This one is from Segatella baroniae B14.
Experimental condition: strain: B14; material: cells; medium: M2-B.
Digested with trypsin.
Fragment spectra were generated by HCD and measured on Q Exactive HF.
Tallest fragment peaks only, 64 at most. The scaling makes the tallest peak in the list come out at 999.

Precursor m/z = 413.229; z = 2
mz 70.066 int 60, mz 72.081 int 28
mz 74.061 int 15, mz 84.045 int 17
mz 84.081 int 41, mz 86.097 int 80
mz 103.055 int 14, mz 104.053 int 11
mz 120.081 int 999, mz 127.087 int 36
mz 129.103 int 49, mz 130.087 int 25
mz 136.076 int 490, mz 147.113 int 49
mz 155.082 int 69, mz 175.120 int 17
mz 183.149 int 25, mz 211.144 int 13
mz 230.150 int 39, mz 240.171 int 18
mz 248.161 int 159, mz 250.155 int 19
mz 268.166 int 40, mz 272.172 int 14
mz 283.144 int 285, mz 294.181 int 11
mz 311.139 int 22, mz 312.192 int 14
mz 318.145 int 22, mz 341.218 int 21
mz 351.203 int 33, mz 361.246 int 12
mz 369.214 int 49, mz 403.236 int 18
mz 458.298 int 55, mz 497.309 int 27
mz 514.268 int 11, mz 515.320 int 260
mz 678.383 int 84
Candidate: FYGPLTK, probability 99%
Formula: C41H60N8O10
Monoisotopic mass: 824.4432 Da
Bond coverage: 6 of 6
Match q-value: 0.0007
From protein: TonB-dependent receptor, plug (PBR_2083, D8DY47)
Position in protein: 475-481
Protein's organism: Segatella baroniae
Neutral mass: 824.443 Da
Stretches of unproven order: none
What each peak is:
mz 70.066 int 60 assignment Imm-P, mz 72.081 int 28 assignment unknown
mz 74.061 int 15 assignment Imm-T, mz 84.045 int 17 assignment unknown
mz 84.081 int 41 assignment Imm-K-NH3, mz 86.097 int 80 assignment Imm-L/I
mz 103.055 int 14 assignment unknown, mz 104.053 int 11 assignment unknown
mz 120.081 int 999 assignment Imm-F, mz 127.087 int 36 assignment GP-CO internal
mz 129.103 int 49 assignment y1-H2O, mz 130.087 int 25 assignment y1-NH3
mz 136.076 int 490 assignment Imm-Y, mz 147.113 int 49 assignment y1
mz 155.082 int 69 assignment GP internal, mz 175.120 int 17 assignment unknown
mz 183.149 int 25 assignment PL-CO internal, mz 211.144 int 13 assignment PL internal
mz 230.150 int 39 assignment y2-H2O, mz 240.171 int 18 assignment unknown
mz 248.161 int 159 assignment y2, mz 250.155 int 19 assignment unknown
mz 268.166 int 40 assignment GPL internal, mz 272.172 int 14 assignment unknown
mz 283.144 int 285 assignment a2, mz 294.181 int 11 assignment PLT-H2O internal
mz 311.139 int 22 assignment b2, mz 312.192 int 14 assignment PLT internal
mz 318.145 int 22 assignment YGP internal, mz 341.218 int 21 assignment unknown
mz 351.203 int 33 assignment unknown, mz 361.246 int 12 assignment y3
mz 369.214 int 49 assignment GPLT internal, mz 403.236 int 18 assignment unknown
mz 458.298 int 55 assignment y4, mz 497.309 int 27 assignment y5-H2O
mz 514.268 int 11 assignment unknown, mz 515.320 int 260 assignment y5
mz 678.383 int 84 assignment y6